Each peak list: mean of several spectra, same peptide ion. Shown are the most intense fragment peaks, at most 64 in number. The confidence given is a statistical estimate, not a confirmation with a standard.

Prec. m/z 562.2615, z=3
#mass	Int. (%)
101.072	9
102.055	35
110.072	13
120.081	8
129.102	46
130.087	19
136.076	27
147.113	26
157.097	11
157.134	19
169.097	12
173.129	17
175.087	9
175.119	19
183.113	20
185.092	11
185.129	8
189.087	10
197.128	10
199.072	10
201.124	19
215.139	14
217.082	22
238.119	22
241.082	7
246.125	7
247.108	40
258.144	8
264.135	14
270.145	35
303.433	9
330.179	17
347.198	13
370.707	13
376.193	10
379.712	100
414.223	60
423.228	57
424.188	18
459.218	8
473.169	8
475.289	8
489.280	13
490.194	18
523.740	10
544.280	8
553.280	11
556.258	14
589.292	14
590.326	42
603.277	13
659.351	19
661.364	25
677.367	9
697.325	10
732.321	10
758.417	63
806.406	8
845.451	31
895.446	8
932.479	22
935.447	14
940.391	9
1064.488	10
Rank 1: QYSELEEE[Oxidation]WKAEK - 99%
PTMs: oxidation on E8; Elemental formula: C74H109N17O28; Explained intensity: 29%; Protein: Chaperone protein ClpB (clpB, P63284); Protein's organism: Escherichia coli; Residues the ladder does not order: Q1-Y2, S3-E4, A11-E12
Identified fragments: 147.113 [y1], 347.198 [y3], 475.289 [y4], 661.364 [y5], 806.406 [y6], 935.447 [y7], 1064.488 [y8], 589.292 [y9++], 697.325 [y11++], 129.102 [y1-H2O], 130.087 [y1-NH3], 258.144 [y2-H2O], 459.218 [y7-H2O++], 523.740 [y8-H2O++], 490.194 [b4-H2O], 603.277 [b5-H2O], 732.321 [b6-H2O], 101.072 [a1], 264.135 [a2], 556.258 [prec-H2O+++], 102.055 [imm(E)], 136.076 [imm(Y)]

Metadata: The sample originates from Escherichia coli. The technique used to fragment the peptides was HCD.